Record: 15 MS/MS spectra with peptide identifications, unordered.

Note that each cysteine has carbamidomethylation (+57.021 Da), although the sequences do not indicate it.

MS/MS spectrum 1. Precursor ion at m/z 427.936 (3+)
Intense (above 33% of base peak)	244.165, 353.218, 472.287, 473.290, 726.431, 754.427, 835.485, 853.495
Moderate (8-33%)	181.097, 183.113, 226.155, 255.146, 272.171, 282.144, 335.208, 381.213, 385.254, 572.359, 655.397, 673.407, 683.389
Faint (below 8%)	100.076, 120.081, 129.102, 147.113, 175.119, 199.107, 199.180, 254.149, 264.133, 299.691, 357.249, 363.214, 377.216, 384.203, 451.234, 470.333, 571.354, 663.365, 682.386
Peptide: VFHITTLIIPK
Chance of being right: 0.90
Calculated mass: 1280.7856 Da
Assigned peaks: 120.081 -> imm F | 129.102 -> y(1)-H2O | 147.113 -> y(1) | 226.155 -> y(2)-H2O | 244.165 -> y(2) | 357.249 -> y(3) | 384.203 -> b(3) | 470.333 -> y(4)

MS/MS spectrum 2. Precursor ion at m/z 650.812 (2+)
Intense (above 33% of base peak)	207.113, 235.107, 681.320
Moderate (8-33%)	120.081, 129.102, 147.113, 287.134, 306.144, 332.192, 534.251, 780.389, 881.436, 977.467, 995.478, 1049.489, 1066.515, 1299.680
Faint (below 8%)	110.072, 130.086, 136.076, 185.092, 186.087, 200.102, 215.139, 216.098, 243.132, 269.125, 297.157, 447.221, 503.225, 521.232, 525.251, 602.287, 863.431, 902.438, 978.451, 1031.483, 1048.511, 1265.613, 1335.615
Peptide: SFANTVFSDGQK
Chance of being right: 0.99
Calculated mass: 1299.6095 Da
Assigned peaks: 120.081 -> imm F | 129.102 -> y(1)-H2O | 130.086 -> y(1)-NH3 | 147.113 -> y(1) | 186.087 -> internal-AN | 207.113 -> a(2) | 216.098 -> internal-NT | 235.107 -> b(2) | 269.125 -> internal-ANT-H2O | 287.134 -> internal-ANT | 306.144 -> b(3) | 332.192 -> y(3) | 447.221 -> y(4) | 503.225 -> b(5)-H2O | 521.232 -> b(5) | 525.251 -> y(10)-NH3++ | 534.251 -> y(5) | 602.287 -> b(6)-H2O | 681.320 -> y(6) | 780.389 -> y(7) | 863.431 -> y(8)-H2O | 881.436 -> y(8) | 977.467 -> y(9)-H2O | 978.451 -> y(9)-NH3 | 995.478 -> y(9) | 1048.511 -> y(10)-H2O | 1049.489 -> y(10)-NH3 | 1066.515 -> y(10)

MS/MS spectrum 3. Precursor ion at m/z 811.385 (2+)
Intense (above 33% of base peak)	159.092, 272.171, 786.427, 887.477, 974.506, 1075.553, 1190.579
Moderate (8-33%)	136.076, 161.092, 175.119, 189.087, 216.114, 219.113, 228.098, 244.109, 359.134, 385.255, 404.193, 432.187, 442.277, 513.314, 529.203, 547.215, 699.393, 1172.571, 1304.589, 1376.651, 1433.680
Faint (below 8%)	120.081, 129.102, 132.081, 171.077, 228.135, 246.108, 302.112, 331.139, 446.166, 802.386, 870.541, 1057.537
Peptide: TSGWDTSTSWQIPR
Chance of being right: 0.99
Calculated mass: 1620.7532 Da
Assigned peaks: 159.092 -> imm W | 161.092 -> a(2) | 171.077 -> b(2)-H2O | 175.119 -> y(1) | 189.087 -> b(2) | 216.114 -> internal-GW-CO | 228.098 -> b(3)-H2O | 244.109 -> internal-GW | 246.108 -> b(3) | 272.171 -> y(2) | 302.112 -> internal-WD | 331.139 -> internal-SGW | 359.134 -> internal-GWD | 385.255 -> y(3) | 404.193 -> a(4) | 432.187 -> b(4) | 446.166 -> internal-SGWD | 513.314 -> y(4) | 529.203 -> b(5)-H2O | 547.215 -> b(5) | 699.393 -> y(5) | 786.427 -> y(6) | 802.386 -> precursor-H2O++ | 887.477 -> y(7) | 974.506 -> y(8) | 1057.537 -> y(9)-H2O | 1075.553 -> y(9) | 1172.571 -> y(10)-H2O | 1190.579 -> y(10) | 1376.651 -> y(11) | 1433.680 -> y(12)

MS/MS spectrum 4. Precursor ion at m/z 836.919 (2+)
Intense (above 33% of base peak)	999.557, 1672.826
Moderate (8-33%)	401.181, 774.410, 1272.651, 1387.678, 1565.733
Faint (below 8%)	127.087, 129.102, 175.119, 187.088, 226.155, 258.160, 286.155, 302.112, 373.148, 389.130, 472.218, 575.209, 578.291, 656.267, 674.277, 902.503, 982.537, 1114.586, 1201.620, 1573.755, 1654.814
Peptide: VWDASDPKPVSASSAR
Chance of being right: 0.99
Calculated mass: 1671.8216 Da
Assigned peaks: 175.119 -> y(1) | 226.155 -> internal-PK | 258.160 -> a(2) | 286.155 -> b(2) | 302.112 -> internal-WD | 373.148 -> internal-WDA | 389.130 -> internal-DASD | 401.181 -> b(3) | 472.218 -> b(4) | 578.291 -> y(6) | 656.267 -> b(6)-H2O | 674.277 -> b(6) | 774.410 -> y(8) | 902.503 -> y(9) | 982.537 -> y(10)-NH3 | 999.557 -> y(10) | 1114.586 -> y(11) | 1201.620 -> y(12) | 1272.651 -> y(13) | 1387.678 -> y(14) | 1573.755 -> y(15) | 1672.826 -> precursor

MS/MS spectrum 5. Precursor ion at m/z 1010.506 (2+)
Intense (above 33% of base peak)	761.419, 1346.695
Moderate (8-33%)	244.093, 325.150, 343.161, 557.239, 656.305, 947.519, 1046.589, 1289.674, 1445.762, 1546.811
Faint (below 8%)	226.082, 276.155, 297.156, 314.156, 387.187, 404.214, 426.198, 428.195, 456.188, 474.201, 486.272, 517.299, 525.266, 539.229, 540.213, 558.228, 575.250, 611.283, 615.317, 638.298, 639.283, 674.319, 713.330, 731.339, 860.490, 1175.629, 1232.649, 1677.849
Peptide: ENVMTVGGGEVSVPFLQEK
Chance of being right: 0.99
Calculated mass: 2018.9983 Da
Assigned peaks: 226.082 -> b(2)-H2O | 244.093 -> b(2) | 276.155 -> y(2) | 325.150 -> b(3)-H2O | 343.161 -> b(3) | 387.187 -> y(3)-NH3 | 404.214 -> y(3) | 456.188 -> b(4)-H2O | 474.201 -> b(4) | 486.272 -> internal-PFLQ | 517.299 -> y(4) | 557.239 -> b(5)-H2O | 558.228 -> b(5)-NH3 | 575.250 -> b(5) | 615.317 -> internal-PFLQE | 656.305 -> b(6)-H2O | 674.319 -> b(6) | 713.330 -> b(7)-H2O | 731.339 -> b(7) | 761.419 -> y(6) | 860.490 -> y(7) | 947.519 -> y(8) | 1046.589 -> y(9) | 1175.629 -> y(10) | 1232.649 -> y(11) | 1289.674 -> y(12) | 1346.695 -> y(13) | 1445.762 -> y(14) | 1546.811 -> y(15) | 1677.849 -> y(16)

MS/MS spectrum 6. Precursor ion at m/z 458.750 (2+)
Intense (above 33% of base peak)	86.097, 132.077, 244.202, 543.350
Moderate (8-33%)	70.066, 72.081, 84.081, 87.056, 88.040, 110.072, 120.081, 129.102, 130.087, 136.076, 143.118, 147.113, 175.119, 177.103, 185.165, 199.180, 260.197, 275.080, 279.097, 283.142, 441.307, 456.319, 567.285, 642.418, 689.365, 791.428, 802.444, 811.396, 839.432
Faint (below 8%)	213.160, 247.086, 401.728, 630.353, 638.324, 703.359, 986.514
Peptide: NCVSPVIK
Chance of being right: 0.99
Calculated mass: 915.4848 Da
Assigned peaks: 70.066 -> imm P | 72.081 -> imm V | 84.081 -> imm K-NH3 | 86.097 -> imm L/I | 87.056 -> a(1) | 129.102 -> y(1)-H2O | 130.087 -> y(1)-NH3 | 147.113 -> y(1) | 185.165 -> internal-VI-CO | 213.160 -> internal-VI | 247.086 -> a(2) | 260.197 -> y(2) | 275.080 -> b(2) | 401.728 -> y(7)++ | 456.319 -> y(4) | 543.350 -> y(5) | 642.418 -> y(6) | 802.444 -> y(7)

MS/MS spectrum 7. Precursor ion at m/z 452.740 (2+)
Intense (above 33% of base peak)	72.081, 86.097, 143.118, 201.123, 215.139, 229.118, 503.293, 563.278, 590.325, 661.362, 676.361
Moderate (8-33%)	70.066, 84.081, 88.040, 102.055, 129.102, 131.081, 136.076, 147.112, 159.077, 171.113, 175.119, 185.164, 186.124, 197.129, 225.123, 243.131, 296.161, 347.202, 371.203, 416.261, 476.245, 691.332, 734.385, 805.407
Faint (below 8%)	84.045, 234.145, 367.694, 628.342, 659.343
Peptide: VELSETAR
Chance of being right: 0.99
Calculated mass: 903.4662 Da
Assigned peaks: 72.081 -> imm V | 84.045 -> imm E-H2O | 86.097 -> imm L/I | 102.055 -> imm E | 175.119 -> y(1) | 201.123 -> a(2) | 215.139 -> internal-EL-CO | 225.123 -> internal-EL-H2O | 229.118 -> b(2) | 243.131 -> internal-EL | 347.202 -> y(3) | 476.245 -> y(4) | 563.278 -> y(5) | 659.343 -> y(6)-NH3 | 676.361 -> y(6) | 805.407 -> y(7)

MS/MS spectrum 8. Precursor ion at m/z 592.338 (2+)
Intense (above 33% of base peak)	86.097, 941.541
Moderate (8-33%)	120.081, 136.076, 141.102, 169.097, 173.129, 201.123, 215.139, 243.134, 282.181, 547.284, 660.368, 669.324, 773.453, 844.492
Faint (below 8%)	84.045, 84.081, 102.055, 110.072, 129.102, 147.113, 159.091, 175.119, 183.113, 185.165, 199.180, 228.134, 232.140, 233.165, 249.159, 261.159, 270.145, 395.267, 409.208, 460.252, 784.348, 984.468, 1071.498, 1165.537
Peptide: LEPAILSVEGR
Chance of being right: 0.99
Calculated mass: 1182.6608 Da
Assigned peaks: 84.045 -> imm E-H2O | 86.097 -> imm L/I | 102.055 -> imm E | 141.102 -> internal-PA-CO | 169.097 -> internal-PA | 173.129 -> internal-LS-CO | 175.119 -> y(1) | 183.113 -> internal-LS-H2O | 201.123 -> internal-LS | 215.139 -> a(2) | 232.140 -> y(2) | 243.134 -> b(2) | 282.181 -> internal-PAI | 395.267 -> internal-PAIL | 460.252 -> y(4) | 547.284 -> y(5) | 660.368 -> y(6) | 773.453 -> y(7) | 844.492 -> y(8) | 941.541 -> y(9)

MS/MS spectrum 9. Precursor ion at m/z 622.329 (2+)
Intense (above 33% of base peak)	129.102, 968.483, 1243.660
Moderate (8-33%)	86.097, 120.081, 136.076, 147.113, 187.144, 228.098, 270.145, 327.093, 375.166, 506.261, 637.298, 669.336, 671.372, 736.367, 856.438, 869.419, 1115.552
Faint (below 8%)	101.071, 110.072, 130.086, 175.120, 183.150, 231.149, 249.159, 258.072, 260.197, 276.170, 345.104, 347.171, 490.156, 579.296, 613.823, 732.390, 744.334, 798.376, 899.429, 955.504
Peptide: KFVAEYFSPR
Chance of being right: 0.99
Calculated mass: 1242.6397 Da
Assigned peaks: 120.081 -> imm F | 136.076 -> imm Y | 175.120 -> y(1) | 276.170 -> b(2) | 669.336 -> y(5) | 798.376 -> y(6) | 869.419 -> y(7) | 968.483 -> y(8) | 1115.552 -> y(9)

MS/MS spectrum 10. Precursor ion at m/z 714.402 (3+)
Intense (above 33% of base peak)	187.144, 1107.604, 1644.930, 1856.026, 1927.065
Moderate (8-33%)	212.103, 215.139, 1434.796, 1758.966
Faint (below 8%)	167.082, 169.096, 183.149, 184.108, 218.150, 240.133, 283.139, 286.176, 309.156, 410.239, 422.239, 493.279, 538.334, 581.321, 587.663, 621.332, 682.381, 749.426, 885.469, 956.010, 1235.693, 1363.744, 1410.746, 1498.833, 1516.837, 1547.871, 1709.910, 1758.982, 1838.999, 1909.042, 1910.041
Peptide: TIAPNPIAQKPAAYRPPHAK
Chance of being right: 0.99
Calculated mass: 2140.1905 Da
Assigned peaks: 169.096 -> internal-AP | 184.108 -> internal-PN-CO | 187.144 -> a(2) | 212.103 -> internal-PN | 215.139 -> b(2) | 218.150 -> y(2) | 240.133 -> internal-PAA | 283.139 -> internal-APN | 286.176 -> b(3) | 309.156 -> internal-PNP | 410.239 -> internal-PIAQ | 422.239 -> internal-PNPI | 493.279 -> internal-PNPIA | 538.334 -> internal-PIAQK | 621.332 -> internal-PNPIAQ | 682.381 -> y(12)++ | 1107.604 -> y(10) | 1235.693 -> y(11) | 1434.796 -> y(13) | 1547.871 -> y(14) | 1644.930 -> y(15) | 1758.982 -> y(16) | 1838.999 -> y(17)-NH3 | 1856.026 -> y(17) | 1910.041 -> y(18)-NH3 | 1927.065 -> y(18)

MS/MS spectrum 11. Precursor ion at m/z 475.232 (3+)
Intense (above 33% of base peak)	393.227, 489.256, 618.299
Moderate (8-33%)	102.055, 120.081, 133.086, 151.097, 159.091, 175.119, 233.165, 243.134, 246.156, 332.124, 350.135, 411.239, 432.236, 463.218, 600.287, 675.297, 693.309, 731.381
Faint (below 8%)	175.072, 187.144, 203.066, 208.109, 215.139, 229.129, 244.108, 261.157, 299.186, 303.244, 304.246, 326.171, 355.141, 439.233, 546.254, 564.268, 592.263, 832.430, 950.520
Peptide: EYGIETNSQNLR
Chance of being right: 0.90
Calculated mass: 1422.6739 Da
Assigned peaks: 102.055 -> a(1) | 175.119 -> y(1) | 332.124 -> b(3)-H2O | 350.135 -> b(3) | 463.218 -> b(4) | 564.268 -> a(5) | 592.263 -> b(5) | 675.297 -> b(6)-H2O | 693.309 -> b(6) | 731.381 -> y(6) | 832.430 -> y(7)

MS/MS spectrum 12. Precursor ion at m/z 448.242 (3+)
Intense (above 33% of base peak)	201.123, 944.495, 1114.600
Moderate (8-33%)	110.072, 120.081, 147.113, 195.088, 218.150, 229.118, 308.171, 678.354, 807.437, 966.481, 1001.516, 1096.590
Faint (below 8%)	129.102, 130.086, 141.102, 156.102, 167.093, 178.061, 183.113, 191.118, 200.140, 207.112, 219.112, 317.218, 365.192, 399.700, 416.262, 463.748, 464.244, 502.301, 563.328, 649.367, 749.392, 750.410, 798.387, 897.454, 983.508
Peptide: DLLGHGTFGQVAK
Chance of being right: 0.99
Calculated mass: 1341.7041 Da
Assigned peaks: 110.072 -> imm H | 120.081 -> imm F | 129.102 -> y(1)-H2O | 130.086 -> y(1)-NH3 | 147.113 -> y(1) | 167.093 -> internal-GH-CO | 195.088 -> internal-GH | 200.140 -> y(2)-H2O | 201.123 -> a(2) | 218.150 -> y(2) | 229.118 -> b(2) | 308.171 -> internal-LGH | 317.218 -> y(3) | 365.192 -> internal-LGHG | 463.748 -> y(9)-H2O++ | 502.301 -> y(5) | 649.367 -> y(6) | 750.410 -> y(7) | 807.437 -> y(8) | 944.495 -> y(9) | 983.508 -> y(10)-H2O | 1001.516 -> y(10) | 1096.590 -> y(11)-H2O | 1114.600 -> y(11)

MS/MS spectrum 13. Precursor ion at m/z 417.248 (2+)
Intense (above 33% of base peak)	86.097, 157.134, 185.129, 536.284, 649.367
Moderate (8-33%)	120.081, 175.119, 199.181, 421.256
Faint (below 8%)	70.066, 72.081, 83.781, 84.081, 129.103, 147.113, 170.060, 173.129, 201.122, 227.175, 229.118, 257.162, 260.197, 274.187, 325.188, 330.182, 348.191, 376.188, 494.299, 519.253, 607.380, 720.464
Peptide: ALLDFVR
Chance of being right: 0.99
Calculated mass: 832.4807 Da
Assigned peaks: 72.081 -> imm V | 86.097 -> imm L/I | 120.081 -> imm F | 157.134 -> a(2) | 175.119 -> y(1) | 185.129 -> b(2) | 199.181 -> internal-LL-CO | 201.122 -> internal-LD-CO | 227.175 -> internal-LL | 229.118 -> internal-LD | 257.162 -> y(2)-NH3 | 274.187 -> y(2) | 325.188 -> y(5)++ | 376.188 -> internal-LDF | 421.256 -> y(3) | 519.253 -> y(4)-NH3 | 536.284 -> y(4) | 649.367 -> y(5)

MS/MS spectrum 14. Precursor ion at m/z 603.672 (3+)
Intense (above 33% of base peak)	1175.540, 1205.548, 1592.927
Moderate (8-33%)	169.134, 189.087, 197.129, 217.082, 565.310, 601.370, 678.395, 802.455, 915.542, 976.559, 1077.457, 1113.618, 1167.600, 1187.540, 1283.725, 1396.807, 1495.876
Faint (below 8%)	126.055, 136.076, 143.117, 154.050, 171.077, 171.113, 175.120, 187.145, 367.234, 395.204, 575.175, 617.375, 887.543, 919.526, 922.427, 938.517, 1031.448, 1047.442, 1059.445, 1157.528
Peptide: SEPVIGLHGGALLGIGYR
Chance of being right: 0.99
Calculated mass: 1807.9945 Da
Assigned peaks: 136.076 -> imm Y | 143.117 -> internal-IG-CO | 169.134 -> internal-PV-CO | 171.113 -> internal-IG | 175.120 -> y(1) | 189.087 -> a(2) | 197.129 -> internal-PV | 217.082 -> b(2) | 367.234 -> internal-PVIG | 395.204 -> y(3) | 565.310 -> y(5) | 617.375 -> internal-PVIGLH | 678.395 -> y(6) | 976.559 -> y(10) | 1113.618 -> y(11) | 1283.725 -> y(13) | 1396.807 -> y(14) | 1495.876 -> y(15) | 1592.927 -> y(16)

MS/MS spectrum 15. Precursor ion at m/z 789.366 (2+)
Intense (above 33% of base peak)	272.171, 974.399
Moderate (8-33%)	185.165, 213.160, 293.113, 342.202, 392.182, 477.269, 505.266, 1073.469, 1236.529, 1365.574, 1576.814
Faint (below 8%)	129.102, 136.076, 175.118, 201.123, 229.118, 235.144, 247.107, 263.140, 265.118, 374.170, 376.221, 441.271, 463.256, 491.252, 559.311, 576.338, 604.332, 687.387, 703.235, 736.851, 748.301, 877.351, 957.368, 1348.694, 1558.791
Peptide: IVEYVPENSCDPR
Chance of being right: 0.99
Calculated mass: 1576.7192 Da
Assigned peaks: 136.076 -> imm Y | 175.118 -> y(1) | 185.165 -> a(2) | 201.123 -> internal-VE-CO | 213.160 -> b(2) | 229.118 -> internal-VE | 235.144 -> internal-YV-CO | 263.140 -> internal-YV | 265.118 -> internal-EY-CO | 272.171 -> y(2) | 293.113 -> internal-EY | 342.202 -> b(3) | 374.170 -> internal-VEY-H2O | 392.182 -> internal-VEY | 477.269 -> a(4) | 491.252 -> internal-VEYV | 505.266 -> b(4) | 576.338 -> a(5) | 604.332 -> b(5) | 703.235 -> internal-PENSCD | 748.301 -> y(6) | 877.351 -> y(7) | 957.368 -> y(8)-NH3 | 974.399 -> y(8) | 1073.469 -> y(9) | 1236.529 -> y(10) | 1365.574 -> y(11)

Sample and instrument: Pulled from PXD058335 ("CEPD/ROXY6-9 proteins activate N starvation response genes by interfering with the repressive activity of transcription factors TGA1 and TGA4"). The specimen is from Arabidopsis thaliana. Protease for the digest: trypsin. Which instrument? Q Exactive HF. These are deconvoluted peaks, so an ion of higher charge, the precursor included, can appear at its 1+ m/z.